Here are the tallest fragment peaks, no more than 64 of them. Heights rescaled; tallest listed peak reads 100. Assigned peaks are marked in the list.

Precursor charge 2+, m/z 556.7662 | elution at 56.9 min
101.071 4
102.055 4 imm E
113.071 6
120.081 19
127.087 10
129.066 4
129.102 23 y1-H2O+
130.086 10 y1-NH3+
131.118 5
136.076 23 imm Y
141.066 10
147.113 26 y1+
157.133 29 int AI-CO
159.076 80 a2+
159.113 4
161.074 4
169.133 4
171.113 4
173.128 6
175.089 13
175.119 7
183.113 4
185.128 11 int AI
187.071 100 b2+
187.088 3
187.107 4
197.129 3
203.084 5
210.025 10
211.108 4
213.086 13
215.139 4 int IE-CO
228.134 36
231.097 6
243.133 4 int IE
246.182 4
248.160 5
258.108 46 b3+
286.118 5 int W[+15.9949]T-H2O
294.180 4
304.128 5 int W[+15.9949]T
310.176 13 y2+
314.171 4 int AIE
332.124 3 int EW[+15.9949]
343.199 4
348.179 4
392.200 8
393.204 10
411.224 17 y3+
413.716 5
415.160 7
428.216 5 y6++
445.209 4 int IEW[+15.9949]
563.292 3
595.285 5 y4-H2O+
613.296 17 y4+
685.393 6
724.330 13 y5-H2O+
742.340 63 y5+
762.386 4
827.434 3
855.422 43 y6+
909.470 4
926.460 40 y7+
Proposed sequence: DAAIEW[+15.9949]TYK (confidence 90%)
Mods: oxidation on W6
Calculated monoisotopic mass: 1111.5186 Da
Precursor mass error: -0.7 ppm
Intensity explained: 70%
Protein: glutathione transferase (AXG93_2752s2040, A0A176VTQ0)
Location: 114-122
Protein's organism: Marchantia polymorpha
Order not fixed by the main ion series: D1-A2

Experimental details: Sample: Marchantia polymorpha. Sample details: run type: fraction series; material: thallus with rhizoids; pooled conditions: Tak-1, Tak-2, Mpfer-1, Mpmri-1; extract: strong cation exchange fractionation; fraction: SCX fraction 5. Proteolysis: trypsin. Data were collected with HCD fragmentation on Q Exactive Plus.